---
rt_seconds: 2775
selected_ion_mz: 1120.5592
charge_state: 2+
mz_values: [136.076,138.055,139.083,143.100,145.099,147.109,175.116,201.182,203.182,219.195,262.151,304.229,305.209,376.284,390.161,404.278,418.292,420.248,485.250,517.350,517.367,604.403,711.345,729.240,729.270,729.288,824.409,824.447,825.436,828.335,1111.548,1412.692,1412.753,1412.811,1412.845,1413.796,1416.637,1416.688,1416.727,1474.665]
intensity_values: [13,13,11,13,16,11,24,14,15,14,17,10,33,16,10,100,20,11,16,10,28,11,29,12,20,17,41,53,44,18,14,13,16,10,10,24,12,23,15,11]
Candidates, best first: {"[+304.2054]-VISYGNEYADLPEYFR": "99%"}
PTMs: an iTRAQ 8-plex tag on the N-terminus | Molecular formula: C97[13C]7H150N23[15N]O31
Assignments: 136.076 Imm-Y, 175.116 y1, 376.284 a1, 404.278 b1, 485.250 y3, 517.367 b2, 604.403 b3, 711.345 y5, 1111.548 precursor-H2O^2, 1416.637 y11, 1416.688 b10

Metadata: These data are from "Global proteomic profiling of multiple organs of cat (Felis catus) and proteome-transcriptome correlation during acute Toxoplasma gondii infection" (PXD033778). Material from Felis catus was analysed. Sample details: time: 7 days post-infection. The sample was digested using trypsin. The peptides were measured on TripleTOF 5600.